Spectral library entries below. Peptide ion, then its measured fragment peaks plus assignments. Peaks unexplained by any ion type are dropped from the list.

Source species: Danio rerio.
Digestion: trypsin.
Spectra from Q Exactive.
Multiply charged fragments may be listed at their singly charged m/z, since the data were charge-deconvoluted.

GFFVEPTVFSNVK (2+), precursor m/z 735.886
102.055 48 imm(E)
120.081 999 imm(F)
129.102 191 y1-H2O
130.086 73 y1-NH3
147.113 143 y1
171.112 36 PT-CO internal
173.128 90 TV-CO internal
177.102 175 a2
199.108 49 PT internal
201.123 136 TV internal
205.097 156 b2
219.149 163 FV-CO internal
229.118 62 VE internal
247.144 104 FV internal
352.165 316 b3
360.222 38 y3
446.248 53 y8++
447.257 100 y4
594.324 126 y5
891.493 596 y8
1002.519 67 y9-H2O
1020.535 222 y9
1119.601 80 y10
Estimated probability: 0.99

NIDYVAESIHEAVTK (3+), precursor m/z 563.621
110.071 102 imm(H)
129.102 143 y1-H2O
130.086 117 y1-NH3
136.076 609 imm(Y)
147.113 153 y1
200.139 999 a2
201.123 71 y4-NH3++
228.134 164 b2
235.145 94 YV-CO internal
248.161 117 y2
251.102 391 DY-CO internal
263.139 48 YV internal
279.097 393 DY internal
378.165 76 DYV internal
418.266 63 y4
437.214 45 HEAV internal
684.364 170 y6
731.365 57 y13++
884.488 122 y8
1013.533 102 y9
1084.562 518 y10
1183.629 173 y11
Estimated probability: 0.99

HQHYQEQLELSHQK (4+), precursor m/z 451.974
101.071 175 imm(Q)
102.055 283 imm(E)
110.072 228 imm(H)
129.102 197 y1-H2O
130.086 89 y1-NH3
136.076 322 imm(Y)
147.113 177 y1
201.123 67 LS internal
225.099 117 SH internal
257.161 77 y2-H2O
258.145 107 y2-NH3
266.124 133 b2
385.173 153 b3-H2O
412.231 77 y3
499.262 207 y4
612.347 178 y5
666.312 91 a5
694.303 211 b5
823.347 252 b6
934.383 143 b7-NH3
951.408 999 b7
1064.489 121 b8
Estimated probability: 0.99